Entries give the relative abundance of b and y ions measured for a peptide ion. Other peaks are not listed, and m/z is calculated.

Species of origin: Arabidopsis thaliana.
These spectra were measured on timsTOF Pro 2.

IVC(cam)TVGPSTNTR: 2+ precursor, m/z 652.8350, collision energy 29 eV
'491.257' '482' "y4", '573.307' '566' "b5", '630.328' '999' "b6", '675.342' '692' "y6", '732.363' '699' "y7", '831.432' '426' "y8", '932.480' '321' "y9", '1092.510' '272' "y10"

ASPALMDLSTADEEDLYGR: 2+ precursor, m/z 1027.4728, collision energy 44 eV
'508.288' '479' "y4", '571.291' '601' "b6", '799.402' '325' "b8", '996.427' '641' "y8", '1067.464' '439' "y9", '1168.512' '999' "y10", '1255.544' '966' "y11", '1302.588' '666' "b13"
'1368.628' '560' "y12", '1483.655' '195' "y13"

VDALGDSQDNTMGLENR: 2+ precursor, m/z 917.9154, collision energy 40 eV
'215.103' '510' "b2", '286.140' '666' "b3", '289.162' '591' "y2", '418.204' '999' "y3", '571.272' '489' "b6", '588.310' '166' "y5", '719.350' '285' "y6", '820.398' '473' "y7"
'901.390' '360' "b9", '934.441' '129' "y8", '1049.468' '349' "y9", '1177.527' '193' "y10", '1247.521' '247' "b12", '1264.559' '306' "y11", '1546.669' '392' "b15"

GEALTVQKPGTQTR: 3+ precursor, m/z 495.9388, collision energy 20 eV
'394.225' '683' "y7^2", '507.788' '447' "y9^2", '558.312' '552' "y10^2", '650.373' '999' "y12^2", '659.347' '537' "y6", '699.367' '186' "b7", '787.442' '201' "y7", '915.501' '186' "y8"

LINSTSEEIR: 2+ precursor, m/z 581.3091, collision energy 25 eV
'417.246' '642' "y3", '428.250' '949' "b4", '529.298' '507' "b5", '633.320' '649' "y5", '734.368' '549' "y6", '821.400' '663' "y7", '935.443' '999' "y8", '1048.527' '435' "y9"

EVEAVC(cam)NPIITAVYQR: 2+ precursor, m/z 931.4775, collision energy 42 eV
'429.198' '999' "b4", '466.241' '859' "y3", '737.394' '788' "y6", '1012.477' '359' "b9", '1060.615' '767' "y9", '1297.646' '295' "b12", '1334.688' '338' "y11"

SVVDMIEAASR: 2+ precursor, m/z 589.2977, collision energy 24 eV
'286.176' '606' "b3", '532.244' '662' "b5", '533.268' '893' "y5", '645.328' '756' "b6", '646.352' '999' "y6", '777.392' '562' "y7", '845.407' '475' "b8", '892.419' '256' "y8"
'991.488' '393' "y9"